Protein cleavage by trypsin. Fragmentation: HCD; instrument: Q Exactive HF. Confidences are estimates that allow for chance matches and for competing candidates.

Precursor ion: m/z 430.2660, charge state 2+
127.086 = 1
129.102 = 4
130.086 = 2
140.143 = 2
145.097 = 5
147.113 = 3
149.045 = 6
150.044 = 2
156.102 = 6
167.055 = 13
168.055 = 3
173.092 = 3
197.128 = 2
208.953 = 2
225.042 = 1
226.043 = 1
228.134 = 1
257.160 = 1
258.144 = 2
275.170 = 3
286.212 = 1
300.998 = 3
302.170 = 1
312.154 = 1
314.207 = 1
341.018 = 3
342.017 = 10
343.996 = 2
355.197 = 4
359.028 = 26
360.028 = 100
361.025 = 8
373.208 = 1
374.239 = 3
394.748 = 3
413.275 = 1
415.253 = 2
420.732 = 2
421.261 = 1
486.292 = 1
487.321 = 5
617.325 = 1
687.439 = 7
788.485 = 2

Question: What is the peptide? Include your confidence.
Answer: ATK(+72.02)LVQK (prob. 0.90)

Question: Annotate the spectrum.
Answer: y1-H2O = 129.102; y1-NH3 = 130.086; a2 = 145.097; y1 = 147.113; b2 = 173.092; y2-H2O = 257.160; y2-NH3 = 258.144; y2 = 275.170; b3-H2O = 355.197; b3 = 373.208; y3 = 374.239; y6(2+) = 394.748; parent-H2O(2+) = 421.261; b4 = 486.292; y4 = 487.321; y5 = 687.439; y6 = 788.485